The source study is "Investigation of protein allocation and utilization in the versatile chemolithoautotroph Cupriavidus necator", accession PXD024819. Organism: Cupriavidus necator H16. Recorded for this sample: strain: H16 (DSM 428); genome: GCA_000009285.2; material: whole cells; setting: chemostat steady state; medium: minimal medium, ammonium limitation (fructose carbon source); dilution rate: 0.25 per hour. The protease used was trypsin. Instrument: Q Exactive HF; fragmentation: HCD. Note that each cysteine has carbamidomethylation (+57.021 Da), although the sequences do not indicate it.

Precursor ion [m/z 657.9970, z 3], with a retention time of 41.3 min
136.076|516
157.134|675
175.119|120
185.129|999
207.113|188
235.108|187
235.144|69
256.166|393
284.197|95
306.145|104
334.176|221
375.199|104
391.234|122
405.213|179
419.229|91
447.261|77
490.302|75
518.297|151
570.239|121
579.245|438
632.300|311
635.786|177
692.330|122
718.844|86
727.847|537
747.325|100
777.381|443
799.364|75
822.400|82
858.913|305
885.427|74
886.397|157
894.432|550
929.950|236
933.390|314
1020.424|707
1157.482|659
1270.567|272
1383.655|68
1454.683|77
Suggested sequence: LAAYVALLHSGEDGAEAER
Confidence in the match: 0.99
Calculated mass: 1970.9698 Da | Precursor error: -0.3 ppm | Matched intensity: 96% | Cleavages seen: 14 of 18 | Species: Cupriavidus necator | Observed mass: 1970.969 Da | Residues whose order the peaks leave open: G11-E12, G14-E16, A17-E18
What each peak is: y1 +R = 175.119 | y3 +AE = 375.199 | y6 +GAE = 632.300 | y7 +D = 747.325 | y9 +GE = 933.390 | y10 +S = 1020.424 | y11 +H = 1157.482 | y11^2+ = 579.245 | y12 +L = 1270.567 | y12^2+ = 635.786 | y13 +L = 1383.655 | y13^2+ = 692.330 | y14 +A = 1454.683 | y14^2+ = 727.847 | y15^2+ +V = 777.381 | y16^2+ +Y = 858.913 | y17^2+ +A = 894.432 | y18^2+ +A = 929.950 | b2 +LA = 185.129 | b3 +A = 256.166 | b4 +Y = 419.229 | b5 +V = 518.297 | y11-H2O^2+ = 570.239 | y14-H2O^2+ = 718.844 | y17-H2O^2+ = 885.427 | a2 = 157.134 | a4 = 391.234 | a5 = 490.302 | internal AY-CO = 207.113 | internal AY = 235.108 | internal VAL = 284.197 | internal AAY = 306.145 | internal AYV = 334.176 | internal AAYV = 405.213 | internal YVAL = 447.261 | imm(Y) = 136.076